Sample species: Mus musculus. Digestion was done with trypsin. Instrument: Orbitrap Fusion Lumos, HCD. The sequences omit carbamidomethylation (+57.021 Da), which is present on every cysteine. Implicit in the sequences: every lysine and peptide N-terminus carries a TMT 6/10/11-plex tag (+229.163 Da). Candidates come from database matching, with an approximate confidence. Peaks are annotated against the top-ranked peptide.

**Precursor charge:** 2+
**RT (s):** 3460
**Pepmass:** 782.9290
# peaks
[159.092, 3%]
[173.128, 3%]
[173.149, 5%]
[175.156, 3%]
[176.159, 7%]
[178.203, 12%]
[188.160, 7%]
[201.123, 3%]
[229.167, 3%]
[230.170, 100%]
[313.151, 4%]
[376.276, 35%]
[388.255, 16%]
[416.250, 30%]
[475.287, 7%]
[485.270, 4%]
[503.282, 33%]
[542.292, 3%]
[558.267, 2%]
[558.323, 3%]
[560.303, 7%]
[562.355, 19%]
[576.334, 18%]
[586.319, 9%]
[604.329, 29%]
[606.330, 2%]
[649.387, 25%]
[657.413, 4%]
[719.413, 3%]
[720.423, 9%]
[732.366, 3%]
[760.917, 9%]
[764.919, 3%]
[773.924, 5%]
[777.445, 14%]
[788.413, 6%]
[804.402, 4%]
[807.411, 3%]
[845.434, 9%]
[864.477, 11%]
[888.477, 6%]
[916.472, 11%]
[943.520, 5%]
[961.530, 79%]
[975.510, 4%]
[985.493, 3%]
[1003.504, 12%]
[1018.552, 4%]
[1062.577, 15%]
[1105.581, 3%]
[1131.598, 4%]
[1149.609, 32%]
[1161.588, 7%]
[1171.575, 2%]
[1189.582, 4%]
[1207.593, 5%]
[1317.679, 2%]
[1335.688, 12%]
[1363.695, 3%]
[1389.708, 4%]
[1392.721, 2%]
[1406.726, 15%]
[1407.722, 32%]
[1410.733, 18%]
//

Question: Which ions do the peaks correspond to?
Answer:
m/z 376.276: y(1)
m/z 562.355: y(2)
m/z 649.387: y(3)
m/z 720.423: y(4)
m/z 777.445: y(5)
m/z 864.477: y(6)
m/z 961.530: y(7)
m/z 1062.577: y(8)
m/z 1149.609: y(9)
m/z 416.250: b(1)
m/z 503.282: b(2)
m/z 604.329: b(3)
m/z 788.413: b(5)
m/z 845.434: b(6)
m/z 916.472: b(7)
m/z 1003.504: b(8)
m/z 1189.582: b(9)
m/z 943.520: y(7)-H2O
m/z 1131.598: y(9)-H2O
m/z 485.270: b(2)-H2O
m/z 586.319: b(3)-H2O
m/z 985.493: b(8)-H2O
m/z 1171.575: b(9)-H2O
m/z 388.255: a(1)
m/z 475.287: a(2)
m/z 576.334: a(3)
m/z 888.477: a(7)
m/z 975.510: a(8)
m/z 1161.588: a(9)
m/z 773.924: precursor-H2O²⁺
m/z 313.151: internal PSGA
m/z 159.092: immonium W
m/z 230.170: intact tag

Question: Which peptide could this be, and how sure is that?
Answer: WSTPSGASWK
P(correct): 0.99

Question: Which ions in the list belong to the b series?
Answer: b1, b2, b3, b5, b6, b7, b8 and b9.

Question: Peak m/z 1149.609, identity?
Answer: Assignment for m/z 1149.609: y(9), i.e. the last 9 residues (STPSGASWK), charge 1+.

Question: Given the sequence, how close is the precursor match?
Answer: Against the calculated m/z of 782.9298, the error is -1.1 ppm.